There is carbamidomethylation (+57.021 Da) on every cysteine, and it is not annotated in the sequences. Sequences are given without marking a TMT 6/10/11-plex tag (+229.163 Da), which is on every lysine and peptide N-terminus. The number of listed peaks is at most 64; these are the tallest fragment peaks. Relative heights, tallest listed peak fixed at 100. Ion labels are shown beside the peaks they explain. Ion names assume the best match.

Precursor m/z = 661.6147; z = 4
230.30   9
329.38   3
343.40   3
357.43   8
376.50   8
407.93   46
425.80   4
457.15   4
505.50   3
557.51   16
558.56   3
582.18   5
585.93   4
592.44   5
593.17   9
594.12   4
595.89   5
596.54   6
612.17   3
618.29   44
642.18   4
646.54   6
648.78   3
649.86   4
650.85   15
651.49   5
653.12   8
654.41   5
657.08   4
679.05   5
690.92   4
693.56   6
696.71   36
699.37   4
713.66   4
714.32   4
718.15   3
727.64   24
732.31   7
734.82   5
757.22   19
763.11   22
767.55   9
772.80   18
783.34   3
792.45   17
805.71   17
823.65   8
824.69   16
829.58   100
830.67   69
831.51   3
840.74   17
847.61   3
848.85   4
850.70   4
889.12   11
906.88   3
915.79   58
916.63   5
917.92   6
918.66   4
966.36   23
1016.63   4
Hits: unidentified
Neutral mass: 2642.430 Da

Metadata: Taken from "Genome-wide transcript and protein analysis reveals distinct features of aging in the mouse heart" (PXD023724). The sample was obtained from Mus musculus. The sample: strain: Diversity Outbred; material: heart; mixed in run: 10 mice of ages 6, 12 and 18 months, both sexes. enzyme=trypsin. Fragmentation was carried out by CID, with Orbitrap Fusion as the instrument. Fragments were measured at unit resolution, so match them within 0.5 m/z.